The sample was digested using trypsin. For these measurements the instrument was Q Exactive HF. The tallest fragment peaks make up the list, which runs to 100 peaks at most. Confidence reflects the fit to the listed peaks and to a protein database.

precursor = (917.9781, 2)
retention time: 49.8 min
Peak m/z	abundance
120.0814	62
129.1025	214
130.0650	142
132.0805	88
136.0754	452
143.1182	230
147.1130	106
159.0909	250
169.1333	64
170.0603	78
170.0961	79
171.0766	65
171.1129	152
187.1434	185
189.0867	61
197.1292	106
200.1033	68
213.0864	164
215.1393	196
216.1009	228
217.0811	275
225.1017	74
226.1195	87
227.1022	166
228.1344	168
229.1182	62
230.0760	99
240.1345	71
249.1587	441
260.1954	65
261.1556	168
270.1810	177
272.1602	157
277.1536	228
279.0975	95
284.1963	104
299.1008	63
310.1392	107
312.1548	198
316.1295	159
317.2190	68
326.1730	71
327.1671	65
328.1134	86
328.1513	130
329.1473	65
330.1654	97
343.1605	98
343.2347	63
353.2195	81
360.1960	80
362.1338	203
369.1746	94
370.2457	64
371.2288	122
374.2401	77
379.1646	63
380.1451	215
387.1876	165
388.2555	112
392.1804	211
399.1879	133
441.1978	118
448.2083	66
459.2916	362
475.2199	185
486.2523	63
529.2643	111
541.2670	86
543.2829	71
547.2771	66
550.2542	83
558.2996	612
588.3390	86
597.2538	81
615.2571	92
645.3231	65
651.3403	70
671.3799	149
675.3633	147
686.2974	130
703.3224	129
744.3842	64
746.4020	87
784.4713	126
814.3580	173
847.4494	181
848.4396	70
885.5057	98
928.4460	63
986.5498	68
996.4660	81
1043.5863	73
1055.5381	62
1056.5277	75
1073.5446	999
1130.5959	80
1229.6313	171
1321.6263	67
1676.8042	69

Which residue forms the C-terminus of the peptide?
Lysine, K.

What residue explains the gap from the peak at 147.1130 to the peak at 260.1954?
The gap equals 113.0824 and corresponds to leucine or isoleucine (L/I), which has a residue mass of 113.0841.

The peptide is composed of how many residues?
Residues: 17.

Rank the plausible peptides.
LYDTLGVPETASEAQLK 99%

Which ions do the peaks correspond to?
{"147.1130": "y1", "260.1954": "y2", "388.2555": "y3", "459.2916": "y4", "588.3390": "y5", "675.3633": "y6", "746.4020": "y7", "847.4494": "y8", "1073.5446": "y10", "1229.6313": "y12", "277.1536": "b2", "392.1804": "b3", "129.1025": "y1-H2O", "370.2457": "y3-H2O", "371.2288": "y3-NH3", "1055.5381": "y10-H2O", "475.2199": "b4-H2O", "645.3231": "b6-H2O", "744.3842": "b7-H2O", "249.1587": "a2", "270.1810": "internal LGV", "272.1602": "internal TLG", "310.1392": "internal PET-H2O", "312.1548": "internal DTL-H2O", "326.1730": "internal VPE", "328.1513": "internal PET", "329.1473": "internal EAQ", "330.1654": "internal DTL", "362.1338": "internal YDT-H2O", "380.1451": "internal YDT", "387.1876": "internal DTLG", "399.1879": "internal PETA", "615.2571": "internal PETASE", "136.0754": "imm(Y)"}

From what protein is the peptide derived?
Mitochondrial protein import protein mas5 (Aud_010510, A0A8E0V3U8, Aspergillus udagawae), residues 7 to 23 (shared; other genes: 2).